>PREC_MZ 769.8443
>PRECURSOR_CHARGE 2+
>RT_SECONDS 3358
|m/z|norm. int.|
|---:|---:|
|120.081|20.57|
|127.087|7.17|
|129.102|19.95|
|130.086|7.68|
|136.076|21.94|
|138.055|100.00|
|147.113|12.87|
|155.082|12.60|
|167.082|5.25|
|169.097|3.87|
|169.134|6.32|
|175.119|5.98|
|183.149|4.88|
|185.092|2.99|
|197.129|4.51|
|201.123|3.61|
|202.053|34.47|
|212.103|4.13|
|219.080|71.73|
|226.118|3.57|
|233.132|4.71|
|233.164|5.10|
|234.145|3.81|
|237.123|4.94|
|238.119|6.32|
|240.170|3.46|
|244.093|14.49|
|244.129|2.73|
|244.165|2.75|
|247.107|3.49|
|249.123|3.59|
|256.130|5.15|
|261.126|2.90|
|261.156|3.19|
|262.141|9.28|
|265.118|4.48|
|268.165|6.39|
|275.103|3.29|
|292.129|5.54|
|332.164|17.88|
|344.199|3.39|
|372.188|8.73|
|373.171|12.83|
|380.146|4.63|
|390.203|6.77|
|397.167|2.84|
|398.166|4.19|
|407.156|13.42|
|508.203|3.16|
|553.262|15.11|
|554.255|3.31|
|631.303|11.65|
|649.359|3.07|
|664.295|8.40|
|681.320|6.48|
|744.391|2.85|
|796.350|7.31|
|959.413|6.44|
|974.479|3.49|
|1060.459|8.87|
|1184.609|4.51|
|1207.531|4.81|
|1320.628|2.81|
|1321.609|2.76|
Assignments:
147.113  y_1
262.141  y_2
390.203  y_3
553.262  y_4
681.320  y_5
796.350  y_6
959.413  y_7
1060.459  y_8
1207.531  y_9
1320.628  y_10
219.080  b_2
332.164  b_3
129.102  y_1-H2O
130.086  y_1-NH3
244.129  y_2-H2O
372.188  y_3-H2O
373.171  y_3-NH3
664.295  y_5-NH3
155.082  b_2-CH4SO
268.165  b_3-CH4SO
233.132  internal-M(ox)L-CO
237.123  internal-TY-CO
244.093  internal-DQ
247.107  internal-TY-H2O
249.123  internal-FT
261.126  internal-M(ox)L
265.118  internal-TY
292.129  internal-QY
380.146  internal-TYD
407.156  internal-YDQ
508.203  internal-TYDQ
120.081  Imm-F
136.076  Imm-Y
Best match: AM(ox)LFTYDQYQDK, probability 0.99
Molecular formula: C69H99N15O23S
Monoisotopic mass: 1537.6759 Da
Error: -1.2 ppm
Matched intensity: 58%
Backbone bonds with an ion: 10 of 11
Stretches of unproven order: A1-M2

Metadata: Proteolysis was carried out with trypsin. The instrument was Q Exactive.